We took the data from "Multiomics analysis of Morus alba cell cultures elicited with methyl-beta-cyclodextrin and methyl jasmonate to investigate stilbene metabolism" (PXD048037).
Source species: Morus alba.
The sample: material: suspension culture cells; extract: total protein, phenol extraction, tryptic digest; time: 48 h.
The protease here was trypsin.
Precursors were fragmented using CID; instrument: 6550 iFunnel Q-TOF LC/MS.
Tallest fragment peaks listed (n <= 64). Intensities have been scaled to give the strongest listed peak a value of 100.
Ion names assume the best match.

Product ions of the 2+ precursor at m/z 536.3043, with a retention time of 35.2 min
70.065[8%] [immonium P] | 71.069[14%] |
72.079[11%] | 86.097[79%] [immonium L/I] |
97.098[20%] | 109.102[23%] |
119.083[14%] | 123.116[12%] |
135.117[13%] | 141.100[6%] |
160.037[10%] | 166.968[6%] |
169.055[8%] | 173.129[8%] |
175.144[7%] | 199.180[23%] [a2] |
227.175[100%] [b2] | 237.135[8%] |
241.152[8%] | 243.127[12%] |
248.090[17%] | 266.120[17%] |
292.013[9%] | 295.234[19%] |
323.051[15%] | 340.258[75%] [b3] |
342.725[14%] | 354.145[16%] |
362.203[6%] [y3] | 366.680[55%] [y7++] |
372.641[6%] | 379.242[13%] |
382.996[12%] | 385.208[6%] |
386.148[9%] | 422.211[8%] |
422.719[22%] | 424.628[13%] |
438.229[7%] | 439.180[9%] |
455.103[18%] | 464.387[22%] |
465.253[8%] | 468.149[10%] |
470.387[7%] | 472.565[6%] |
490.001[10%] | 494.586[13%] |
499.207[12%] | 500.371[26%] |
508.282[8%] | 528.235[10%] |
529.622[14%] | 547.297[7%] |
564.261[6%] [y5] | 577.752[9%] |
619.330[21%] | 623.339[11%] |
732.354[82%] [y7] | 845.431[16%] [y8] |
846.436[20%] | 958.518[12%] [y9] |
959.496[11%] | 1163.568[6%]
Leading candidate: ILLPASDQSK
Match confidence: firm, 98%
PTMs: none
Monoisotopic mass: 1070.5972 Da
Matched intensity: 42%
Cleavages seen: 5 of 9
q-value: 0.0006
Protein: HP domain-containing protein (L484_016732, W9R629)
Protein positions: 426-435
Precursor neutral mass: 1070.594 Da
Stretches of unproven order: P4-A5, S6-D7, Q8-K10